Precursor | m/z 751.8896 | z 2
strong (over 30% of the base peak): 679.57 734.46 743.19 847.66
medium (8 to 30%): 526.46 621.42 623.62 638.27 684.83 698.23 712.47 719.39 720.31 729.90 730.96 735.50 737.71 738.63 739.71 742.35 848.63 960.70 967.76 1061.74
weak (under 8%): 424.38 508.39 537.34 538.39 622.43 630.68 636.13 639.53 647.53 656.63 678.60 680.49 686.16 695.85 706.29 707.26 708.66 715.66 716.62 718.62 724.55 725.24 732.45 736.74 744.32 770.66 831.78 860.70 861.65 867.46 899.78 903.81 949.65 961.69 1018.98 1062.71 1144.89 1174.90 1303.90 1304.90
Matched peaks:
mz,ion
647.53,y5
734.46,y6 +S
847.66,y7 +L
960.70,y8 +L
1061.74,y9 +T
1174.90,y10 +L
1303.90,y11 +E
656.63,b6
526.46,b5-NH3
639.53,b6-NH3
743.19,precursor-H2O++
735.50,y6 isotope
848.63,y7 isotope
961.69,y8 isotope
1062.71,y9 isotope
1304.90,y11 isotope
Peptide call: QAELTLLSDEVER
Probability correct: 0.99
Modified residues: none; Mass error: +1.5 ppm; Intensity explained: 44%; Cleavages seen: 7 of 12; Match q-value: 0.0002; Source protein: Protein CASP (SELMODRAFT_173154, D8RPP0); Protein positions: 259-271; Species: Selaginella moellendorffii; Stretches of unproven order: Q1-A2, D9-R13

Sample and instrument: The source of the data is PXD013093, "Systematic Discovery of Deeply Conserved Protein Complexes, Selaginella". Sample organism: Selaginella moellendorffii. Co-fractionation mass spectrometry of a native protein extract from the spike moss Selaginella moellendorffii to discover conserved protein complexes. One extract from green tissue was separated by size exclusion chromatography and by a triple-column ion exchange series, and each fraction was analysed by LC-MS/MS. Recorded for this sample: run type: fraction series; material: green tissue; extract: native protein extract, size exclusion chromatography; fraction: SEC fraction 03. Protein digestion was performed with trypsin. Source instrument: Orbitrap Fusion Lumos. Expect fragment mass errors of up to 0.5 m/z.